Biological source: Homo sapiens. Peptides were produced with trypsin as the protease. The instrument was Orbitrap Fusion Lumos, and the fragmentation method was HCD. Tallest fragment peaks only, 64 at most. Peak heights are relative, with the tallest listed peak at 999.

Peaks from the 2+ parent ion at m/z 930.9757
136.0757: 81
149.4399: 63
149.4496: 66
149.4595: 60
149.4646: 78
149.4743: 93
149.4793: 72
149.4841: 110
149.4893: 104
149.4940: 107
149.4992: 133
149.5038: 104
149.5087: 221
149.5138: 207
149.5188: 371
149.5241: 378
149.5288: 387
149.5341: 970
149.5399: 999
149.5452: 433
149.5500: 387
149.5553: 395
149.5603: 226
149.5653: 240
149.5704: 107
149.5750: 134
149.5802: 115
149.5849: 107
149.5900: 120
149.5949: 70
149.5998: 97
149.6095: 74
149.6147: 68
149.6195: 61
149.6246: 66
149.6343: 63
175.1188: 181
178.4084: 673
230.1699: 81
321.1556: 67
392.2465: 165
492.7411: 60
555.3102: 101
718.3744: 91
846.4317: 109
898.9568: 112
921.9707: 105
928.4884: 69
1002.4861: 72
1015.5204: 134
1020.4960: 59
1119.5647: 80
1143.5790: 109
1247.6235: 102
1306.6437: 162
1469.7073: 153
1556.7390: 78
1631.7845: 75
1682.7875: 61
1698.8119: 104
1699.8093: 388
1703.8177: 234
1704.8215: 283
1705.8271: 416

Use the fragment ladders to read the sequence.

For precursor m/z 930.9757 and charge 2+: neutral mass 1859.937 Da.

y series, read from the C-terminus, starting from water plus a proton (19.018):
y1 175.1188: +156.1010 = R
y? 928.4884: +753.3696 = a gap (residues unknown)
y? 1015.5204: +87.0320 = S
y? 1143.5790: +128.0586 = Q
y? 1306.6437: +163.0647 = Y
y? 1469.7073: +163.0636 = Y
From the last y ion to the intact peptide (MH+): 391.24 = S with the terminal +304.21

b series read N-terminus first; origin at a proton (1.007):
b1 392.2465: +391.2392 = S with the terminal +304.21
b2 555.3102: +163.0637 = Y
b3 718.3744: +163.0642 = Y
b4 846.4317: +128.0573 = Q
b6 1020.4960: +174.0643 = a mass that would fit S + S
b7 1119.5647: +99.0687 = V
b8 1247.6235: +128.0588 = Q

Joining the ladders at b 1020.4960 and y 928.4884: 87.03 = S
Joining the ladders at b 1247.6235 and y 175.1188: 439.21 = a gap (residues unknown)

Partial sequence: (tmtpro)-SYYQSSVQ[gap 439.21]R.

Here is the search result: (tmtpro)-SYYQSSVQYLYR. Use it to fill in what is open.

YLY weighs 439.211, for the gap of 439.21.
Calculated mass 1859.938 Da; observed 1859.937 Da.

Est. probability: 99%
Fragment matches: imm. Y (136.08) | y1 (175.12) | y2-NH3 (321.16) | b1 (392.25) | b2 (555.31) | b3 (718.37) | b4 (846.43) | p-H2O^2+ (921.97) | y7 (928.49) | b6-H2O (1002.49) | y8 (1015.52) | b6 (1020.50) | b7 (1119.56) | y9 (1143.58) | b8 (1247.62) | y10 (1306.64) | y11 (1469.71)